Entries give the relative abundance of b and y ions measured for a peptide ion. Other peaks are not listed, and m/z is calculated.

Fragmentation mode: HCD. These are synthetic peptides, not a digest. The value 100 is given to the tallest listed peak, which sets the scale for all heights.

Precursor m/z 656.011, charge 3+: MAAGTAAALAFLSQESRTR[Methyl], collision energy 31
    189.135|3% y1
    203.085|25% b2
    274.122|7% b3
    331.143|1% b4
    569.304|3% y9^2
    604.823|9% y10^2
    661.365|11% y11^2
    696.883|20% y12^2
    732.402|33% y13^2
    767.920|41% y14^2
    818.444|18% y15^2
    846.955|59% y16^2
    882.474|100% y17^2
    917.992|41% y18^2

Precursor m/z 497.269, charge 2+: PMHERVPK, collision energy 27
    147.113|11% y1
    229.101|17% b2
    244.166|30% y2
    366.159|12% b3
    375.689|5% b6^2
    383.222|100% y6^2
    424.216|16% b7^2
    448.742|38% y7^2
    499.335|12% y4
    628.378|25% y5
    651.303|11% b5
    750.372|35% b6
    765.437|53% y6
    896.477|12% y7

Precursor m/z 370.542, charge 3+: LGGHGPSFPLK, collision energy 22
    147.113|6% y1
    171.113|2% b2
    179.128|2% y3^2
    260.197|2% y2
    344.705|1% y6^2
    357.250|10% y3
    377.188|1% b8^2
    422.215|1% b5
    425.714|1% b9^2
    441.745|11% y8^2
    470.256|5% y9^2
    498.767|100% y10^2
    504.318|1% y4
    591.350|2% y5
    606.299|1% b7
    688.403|5% y6
    745.424|10% y7
    753.368|4% b8
    850.421|3% b9

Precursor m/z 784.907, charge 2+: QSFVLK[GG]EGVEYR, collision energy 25
    175.119|11% y1
    216.098|15% b2
    338.182|26% y2
    363.166|21% b3
    462.235|15% b4
    467.225|21% y3
    497.751|12% y7^2
    554.293|22% y8^2
    566.293|7% y4
    575.319|8% b5
    603.828|10% y9^2
    623.315|50% y5
    677.362|21% y10^2
    720.878|5% y11^2
    752.357|89% y6
    817.457|11% b6
    946.499|8% b7
    994.495|100% y7
    1102.589|6% b9
    1107.579|76% y8
    1206.648|32% y9
    1353.716|10% y10

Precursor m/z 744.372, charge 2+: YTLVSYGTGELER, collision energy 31
    175.119|7% y1
    265.118|18% b2
    304.162|2% y2
    378.202|7% b3
    417.246|4% y3
    477.271|2% b4
    546.288|3% y4
    564.303|1% b5
    603.310|8% y5
    704.357|8% y6
    761.379|37% y7
    924.442|29% y8
    1011.474|100% y9
    1110.543|34% y10
    1223.627|15% y11
    1324.674|3% y12

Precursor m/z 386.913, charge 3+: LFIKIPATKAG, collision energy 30
    147.076|5% y2
    261.160|36% b2
    272.658|39% y6^2
    275.171|20% y3
    374.244|5% b3
    376.219|23% y4
    393.248|7% y8^2
    447.256|16% y5
    449.790|3% y9^2
    502.339|22% b4
    523.324|5% y10^2
    544.309|100% y6
    615.423|5% b5
    657.393|20% y7
    785.488|9% y8

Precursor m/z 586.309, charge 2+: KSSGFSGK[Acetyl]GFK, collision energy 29
    147.113|25% y1
    216.134|11% b2
    294.181|3% y2
    303.166|1% b3
    351.203|8% y3
    507.256|2% b5
    521.308|4% y4
    594.288|1% b6
    651.310|1% b7
    665.362|18% y6
    812.430|7% y7
    821.415|6% b8
    869.452|17% y8
    878.437|7% b9
    956.484|52% y9
    1025.505|24% b10
    1043.516|100% y10

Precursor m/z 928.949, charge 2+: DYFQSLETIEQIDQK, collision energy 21
    147.113|16% y1
    275.171|25% y2
    279.098|28% b2
    390.198|94% y3
    426.166|28% b3
    503.282|38% y4
    554.225|28% b4
    631.341|42% y5
    641.257|33% b5
    716.370|27% y12^2
    754.341|30% b6
    760.384|100% y6
    789.904|53% y13^2
    873.468|39% y7
    883.383|34% b7
    974.515|81% y8
    984.431|20% b8
    1097.515|20% b9
    1103.558|100% y9
    1216.642|36% y10
    1226.558|17% b10
    1303.674|69% y11
    1354.616|8% b11
    1431.733|16% y12
    1467.700|20% b12
    1582.727|2% b13

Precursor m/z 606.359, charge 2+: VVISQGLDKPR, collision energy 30
    175.119|5% y1
    199.144|68% b2
    272.172|14% y2
    312.228|14% b3
    399.260|3% b4
    400.267|30% y3
    407.233|8% y7^2
    450.749|35% y8^2
    507.291|100% y9^2
    515.294|8% y4
    556.825|22% y10^2
    628.378|8% y5
    685.399|43% y6
    812.451|5% b8
    813.458|19% y7
    900.490|76% y8
    1013.574|62% y9

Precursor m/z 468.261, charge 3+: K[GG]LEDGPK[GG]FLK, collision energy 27
    147.113|76% y1
    243.140|4% b3^2
    260.197|36% y2
    300.653|1% b4^2
    356.229|31% b2
    373.732|100% y5^2
    402.242|76% y6^2
    407.265|57% y3
    459.756|15% y7^2
    485.272|25% b3
    498.759|13% b7^2
    524.277|14% y8^2
    572.293|12% b8^2
    580.819|9% y9^2
    600.299|50% b4
    628.835|6% b9^2
    649.403|41% y4
    657.320|32% b5
    746.456|33% y5
    754.373|5% b6
    803.477|25% y6
    918.504|29% y7
    996.511|5% b7
    1047.547|10% y8
    1160.631|4% y9

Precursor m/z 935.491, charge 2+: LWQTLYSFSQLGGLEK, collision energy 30
    147.113|8% y1
    300.171|38% b2
    428.229|17% b3
    446.261|5% y4
    503.282|29% y5
    529.277|17% b4
    616.366|21% y6
    642.361|6% b5
    744.425|5% y7
    831.457|29% y8
    878.949|15% y15^2
    978.525|26% y9
    1065.557|70% y10
    1228.621|100% y11
    1341.705|24% y12
    1442.753|44% y13
    1570.811|7% y14

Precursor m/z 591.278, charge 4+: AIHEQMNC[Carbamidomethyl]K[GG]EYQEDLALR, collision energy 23
    175.119|10% y1
    180.124|2% y3^2
    185.128|4% b2
    236.666|7% y4^2
    288.203|30% y2
    290.148|3% b5^2
    294.179|3% y5^2
    322.187|5% b3
    355.668|2% b6^2
    358.701|4% y6^2
    359.240|100% y3
    412.690|15% b7^2
    422.730|5% y7^2
    451.230|3% b4
    452.533|5% b10^3
    472.324|59% y4
    492.705|8% b8^2
    504.261|6% y8^2
    506.887|12% b11^3
    513.580|3% y11^3
    549.573|16% b12^3
    551.595|2% y12^3
    568.783|4% y9^2
    579.289|27% b5
    587.351|90% y5
    592.587|7% b13^3
    613.774|15% b9^2
    630.930|8% b14^3
    678.295|50% b10^2
    689.852|28% y10^2
    710.329|23% b6
    716.394|99% y6
    726.662|4% y16^3
    759.827|48% b11^2
    769.867|20% y11^2
    823.856|37% b12^2
    824.372|44% b7
    826.888|13% y12^2
    844.452|8% y7
    888.377|10% b13^2
    945.891|46% b14^2
    984.403|7% b8
    1002.433|6% b15^2
    1007.516|4% y8

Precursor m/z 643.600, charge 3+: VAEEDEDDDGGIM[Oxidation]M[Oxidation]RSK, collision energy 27
    171.113|35% b2
    300.155|9% b3
    429.198|3% b4
    456.225|4% y8^2
    513.739|4% y9^2
    571.252|6% y10^2
    628.766|14% y11^2
    693.287|11% y12^2
    750.801|33% y13^2
    815.322|45% y14^2
    879.843|100% y15^2
    911.444|4% y8
    915.362|64% y16^2
    1026.471|2% y9

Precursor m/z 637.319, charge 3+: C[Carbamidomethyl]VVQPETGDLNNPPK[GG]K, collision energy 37
    147.113|7% y1
    260.106|55% b2
    292.182|6% y4^2
    359.175|26% b3
    389.251|11% y2
    486.303|39% y3
    487.233|19% b4
    583.356|100% y4
    697.399|11% y5
    712.362|1% y12^2
    713.329|3% b6
    811.442|6% y6
    924.526|3% y7
    986.425|4% b9
    1096.575|3% y9
    1197.622|3% y10
    1326.665|2% y11
    1423.718|3% y12